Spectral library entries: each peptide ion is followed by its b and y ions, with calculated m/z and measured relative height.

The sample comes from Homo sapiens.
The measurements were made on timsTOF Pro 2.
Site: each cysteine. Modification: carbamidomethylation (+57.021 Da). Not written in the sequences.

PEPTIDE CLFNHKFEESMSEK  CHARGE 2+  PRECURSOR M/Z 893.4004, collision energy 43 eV
BEGIN PEAKS
• 363.187 → 100 <y3+>
• 421.190 → 52 <b3+>
• 581.260 → 55 <y5+>
• 672.292 → 48 <b5+>
• 710.303 → 62 <y6+>
• 800.387 → 52 <b6+>
• 947.456 → 45 <b7+>
• 986.414 → 45 <y8+>
• 1114.509 → 43 <y9+>
• 1205.541 → 57 <b9+>
END PEAKS

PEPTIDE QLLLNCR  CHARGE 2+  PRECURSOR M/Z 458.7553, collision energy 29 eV
BEGIN PEAKS
• 242.150 → 16 <b2+>
• 335.150 → 56 <y2+>
• 449.193 → 70 <y3+>
• 562.277 → 100 <y4+>
• 675.361 → 62 <y5+>
• 788.445 → 42 <y6+>
END PEAKS

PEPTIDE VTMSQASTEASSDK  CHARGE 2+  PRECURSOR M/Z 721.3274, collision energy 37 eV
BEGIN PEAKS
• 201.123 → 36 <b2+>
• 262.140 → 9 <y2+>
• 332.164 → 38 <b3+>
• 349.172 → 39 <y3+>
• 419.196 → 20 <b4+>
• 436.204 → 26 <y4+>
• 507.241 → 72 <y5+>
• 547.254 → 73 <b5+>
• 618.292 → 33 <b6+>
• 636.284 → 21 <y6+>
• 705.324 → 35 <b7+>
• 737.331 → 21 <y7+>
• 824.363 → 100 <y8+>
• 895.400 → 99 <y9+>
• 935.414 → 12 <b9+>
• 1006.451 → 19 <b10+>
• 1023.459 → 47 <y10+>
• 1093.483 → 21 <b11+>
• 1110.491 → 73 <y11+>
• 1241.531 → 23 <y12+>
• 1295.542 → 25 <b13+>
• 1342.579 → 25 <y13+>
END PEAKS